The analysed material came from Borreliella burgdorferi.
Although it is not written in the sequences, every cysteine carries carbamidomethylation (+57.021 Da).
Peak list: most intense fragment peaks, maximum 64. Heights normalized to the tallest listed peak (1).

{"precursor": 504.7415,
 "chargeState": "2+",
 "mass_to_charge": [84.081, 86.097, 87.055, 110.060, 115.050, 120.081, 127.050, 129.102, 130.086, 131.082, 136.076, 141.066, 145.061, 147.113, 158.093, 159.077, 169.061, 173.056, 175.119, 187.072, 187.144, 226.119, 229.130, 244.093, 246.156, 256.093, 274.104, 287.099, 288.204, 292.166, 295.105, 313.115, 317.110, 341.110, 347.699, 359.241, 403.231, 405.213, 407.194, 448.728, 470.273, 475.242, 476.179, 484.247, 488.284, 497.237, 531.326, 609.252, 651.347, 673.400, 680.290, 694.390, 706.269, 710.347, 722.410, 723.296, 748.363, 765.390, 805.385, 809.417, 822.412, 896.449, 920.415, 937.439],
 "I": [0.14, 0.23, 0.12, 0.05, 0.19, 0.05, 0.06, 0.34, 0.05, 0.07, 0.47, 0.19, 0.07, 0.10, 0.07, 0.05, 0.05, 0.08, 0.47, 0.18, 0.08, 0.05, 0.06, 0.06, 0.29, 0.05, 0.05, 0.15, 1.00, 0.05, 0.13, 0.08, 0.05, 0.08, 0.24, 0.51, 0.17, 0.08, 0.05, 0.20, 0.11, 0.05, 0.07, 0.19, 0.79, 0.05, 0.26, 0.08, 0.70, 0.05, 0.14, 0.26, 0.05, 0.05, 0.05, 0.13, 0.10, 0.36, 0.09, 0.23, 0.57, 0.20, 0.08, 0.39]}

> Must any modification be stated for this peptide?
Yes, the peptide carries deamidation on N2.

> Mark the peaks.
imm(L/I): 86.097
imm(N): 87.055
imm(Y): 136.076
N[Deamidated]G-CO internal: 145.061
y1-NH3+: 158.093
a2+: 159.077
b2-H2O+: 169.061
N[Deamidated]G internal: 173.056
y1+: 175.119
b2+: 187.072
y2-NH3+: 229.130
b3+: 244.093
y2+: 246.156
N[Deamidated]GN internal: 287.099
b4-NH3+: 341.110
y3+: 359.241
y4-H2O+: 470.273
y4+: 488.284
y5+: 651.347
y6-NH3+: 748.363
y6+: 765.390
y7-NH3+: 805.385
y7+: 822.412
y8-NH3+: 920.415
y8+: 937.439

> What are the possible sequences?
AN[Deamidated]GNYEIAR 0.99

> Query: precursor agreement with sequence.
The theoretical value, m/z 504.7409, yields a relative error of +1.2 ppm.

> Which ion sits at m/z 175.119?
m/z 175.119 is assigned as y1+, that is, the last residue (R), charge 1+.

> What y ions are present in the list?
y1, y2, y3, y4, y5, y6, y7 and y8.